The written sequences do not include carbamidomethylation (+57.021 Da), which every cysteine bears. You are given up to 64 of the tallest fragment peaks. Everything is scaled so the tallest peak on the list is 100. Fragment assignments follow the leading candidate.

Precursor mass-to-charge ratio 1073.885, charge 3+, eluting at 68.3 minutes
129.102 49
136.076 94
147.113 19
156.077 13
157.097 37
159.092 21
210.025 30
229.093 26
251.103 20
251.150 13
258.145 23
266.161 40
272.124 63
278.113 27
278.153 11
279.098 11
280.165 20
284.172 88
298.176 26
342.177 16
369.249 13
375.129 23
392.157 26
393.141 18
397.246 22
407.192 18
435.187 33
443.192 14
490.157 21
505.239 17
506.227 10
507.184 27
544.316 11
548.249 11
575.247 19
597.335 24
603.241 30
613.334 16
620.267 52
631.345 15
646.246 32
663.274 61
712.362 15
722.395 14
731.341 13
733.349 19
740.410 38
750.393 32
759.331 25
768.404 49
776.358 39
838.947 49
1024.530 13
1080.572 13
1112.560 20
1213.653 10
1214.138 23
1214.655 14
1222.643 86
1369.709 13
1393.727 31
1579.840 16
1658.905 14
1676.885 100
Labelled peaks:
147.113	y1
284.172	y2
597.335	y5
712.362	y6
1112.560	y10
1369.709	y13
1579.840	y15
1676.885	y16
838.947	y16(2+)
1024.530	y19(2+)
1222.643	y23(2+)
157.097	b1
272.124	b2
435.187	b3
663.274	b5
776.358	b6
266.161	y2-18
1214.138	y23-17(2+)
646.246	b5-17
759.331	b6-17
129.102	a1
407.192	a3
229.093	internal-NN
251.103	internal-DY-28
251.150	internal-IH
258.145	internal-GTV
278.113	internal-YN
279.098	internal-DY
280.165	internal-PTV-18
298.176	internal-PTV
342.177	internal-NNI
392.157	internal-YNN
393.141	internal-DYN
397.246	internal-PTVV
505.239	internal-YNNI
507.184	internal-DYNN
544.316	internal-PTVVF
631.345	internal-PTVVFS
136.076	immonium Y
Top hit: (carb)-LDYNNIPTVVFSHPPIGTVGLTEDEAIHK
Match probability: 0.99
Chemical formula: C145H223N37O46
Protein's organism: Homo sapiens
Precursor neutral mass: 3218.633 Da
Stretches of unproven order: P7-V10, F11-H13, P15-I16, G17-V19, G20-E23, E25-I27

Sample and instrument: Source species: Homo sapiens. Experimental condition: clinical group: histologically normal; time: adult; material: monocytes; extract: basic reversed-phase peptide fractionation; method: basic reversed-phase fractionation, LTQ Orbitrap Elite; fraction: 03. Protease used: trypsin. Fragmentation type: HCD.